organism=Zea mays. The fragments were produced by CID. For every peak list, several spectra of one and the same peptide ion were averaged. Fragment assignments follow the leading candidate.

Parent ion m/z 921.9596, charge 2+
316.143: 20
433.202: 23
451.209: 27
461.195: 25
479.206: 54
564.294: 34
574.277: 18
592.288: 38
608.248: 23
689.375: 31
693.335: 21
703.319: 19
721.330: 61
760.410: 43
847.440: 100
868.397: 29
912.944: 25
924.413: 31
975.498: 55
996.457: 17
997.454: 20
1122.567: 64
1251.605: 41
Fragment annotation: 689.375 y6 | 760.410 y7 | 847.440 y8 | 975.498 y9 | 1122.567 y10 | 1251.605 y11 | 316.143 b3 | 479.206 b4 | 592.288 b5 | 721.330 b6 | 868.397 b7 | 996.457 b8 | 461.195 b4-H2O | 574.277 b5-H2O | 703.319 b6-H2O | 451.209 a4 | 564.294 a5 | 693.335 a6 | 912.944 prec-H2O^2 | 997.454 b8 iso1
Putative peptide: LDSYLEFQSANSDLLK [confident, 99%]
PTMs: none
Formula: C82H127N19O29
Theoretical neutral mass: 1841.9047 Da
Share of listed intensity explained: 91%